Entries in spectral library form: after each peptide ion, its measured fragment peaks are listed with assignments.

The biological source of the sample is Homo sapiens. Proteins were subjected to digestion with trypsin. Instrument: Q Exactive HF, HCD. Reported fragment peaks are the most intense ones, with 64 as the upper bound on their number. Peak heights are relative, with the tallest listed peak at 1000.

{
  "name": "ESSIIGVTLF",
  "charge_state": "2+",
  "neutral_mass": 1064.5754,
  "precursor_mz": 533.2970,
  "msms": {"120.076": 57, "120.081": [983, "F immonium"], "129.102": 114, "130.065": 69, "133.065": 88, "133.086": 62, "136.076": 54, "149.045": 166, "155.118": 73, "157.097": 42, "159.092": 97, "166.086": [799, "y1"], "167.056": 364, "170.060": 53, "173.129": 79, "175.119": 62, "185.165": 91, "187.144": 490, "199.071": [89, "b2-H2O"], "201.124": 107, "206.309": 154, "210.026": 43, "213.159": 54, "215.139": 269, "217.082": [63, "b2"], "221.084": 332, "225.043": 489, "227.022": 72, "239.095": 1000, "240.134": [253, "int(GVT-H2O)"], "243.135": 46, "250.083": 46, "258.145": [191, "int(GVT)"], "270.145": 53, "279.171": [182, "y2"], "281.051": 63, "286.104": [171, "b3-H2O"], "295.103": 125, "299.062": 337, "304.008": 97, "304.114": [65, "b3"], "313.113": 56, "320.829": 43, "336.804": 58, "353.182": 124, "353.219": 233, "369.122": 42, "371.192": 163, "371.229": [79, "int(SIIG)"], "381.177": 93, "389.202": [80, "a4"], "399.188": [345, "b4-H2O"], "417.198": [122, "b4"], "481.232": 55, "484.275": 43, "490.237": 169, "501.020": 60, "512.271": [117, "b5-H2O"], "516.041": 53, "530.282": [45, "b5"], "569.293": [105, "b6-H2O"], "588.347": 45, "668.357": [49, "b7-H2O"], "769.407": [63, "b8-H2O"]}
}
Assignment confidence: very high, 99%